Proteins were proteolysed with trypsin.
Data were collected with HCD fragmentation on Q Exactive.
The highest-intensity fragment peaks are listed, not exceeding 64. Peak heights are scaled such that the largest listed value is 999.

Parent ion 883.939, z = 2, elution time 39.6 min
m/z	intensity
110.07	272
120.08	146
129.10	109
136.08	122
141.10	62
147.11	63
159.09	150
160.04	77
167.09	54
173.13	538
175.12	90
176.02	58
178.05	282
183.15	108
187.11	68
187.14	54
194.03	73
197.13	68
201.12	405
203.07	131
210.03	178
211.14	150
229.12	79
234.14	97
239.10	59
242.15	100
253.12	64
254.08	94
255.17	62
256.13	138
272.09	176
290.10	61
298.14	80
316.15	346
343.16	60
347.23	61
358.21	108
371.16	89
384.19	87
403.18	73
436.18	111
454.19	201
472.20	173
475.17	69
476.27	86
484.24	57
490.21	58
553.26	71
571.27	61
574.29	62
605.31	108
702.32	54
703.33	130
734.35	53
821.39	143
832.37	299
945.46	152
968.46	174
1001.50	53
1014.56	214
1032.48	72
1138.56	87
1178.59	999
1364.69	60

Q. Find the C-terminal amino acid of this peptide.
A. Lysine, symbol K.

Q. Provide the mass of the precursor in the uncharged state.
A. Neutral mass = 2 × (m/z − 1.00728) = 1765.863 Da.

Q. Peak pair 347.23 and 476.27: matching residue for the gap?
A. The gap amounts to 129.04; the matching residue is glutamate (E) at residue mass 129.04.

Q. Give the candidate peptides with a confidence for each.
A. SLDSSVPIFSEEEISK 0.99

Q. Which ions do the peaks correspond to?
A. Imm-F 120.08; y_1-H2O 129.10; y_1 147.11; a_2 173.13; int. PI-CO 183.15; int. SV 187.11; int. VP 197.13; b_2 201.12; int. DS 203.07; int. PI 211.14; int. LD 229.12; y_2 234.14; int. DSS-H2O 272.09; int. DSS 290.10; b_3-H2O 298.14; b_3 316.15; y_3 347.23; int. PIF 358.21; b_4 403.18; b_5-H2O 472.20; int. SEEE 475.17; y_4 476.27; b_5 490.21; b_6-H2O 571.27; int. PIFSE 574.29; y_5 605.31; int. PIFSEE 703.33; y_6 734.35; y_7 821.39; y_8 968.46; y_10 1178.59; y_12 1364.69

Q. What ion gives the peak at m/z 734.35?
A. At m/z 734.35: y_6, corresponding to the last 6 residues (EEEISK), charge 1+.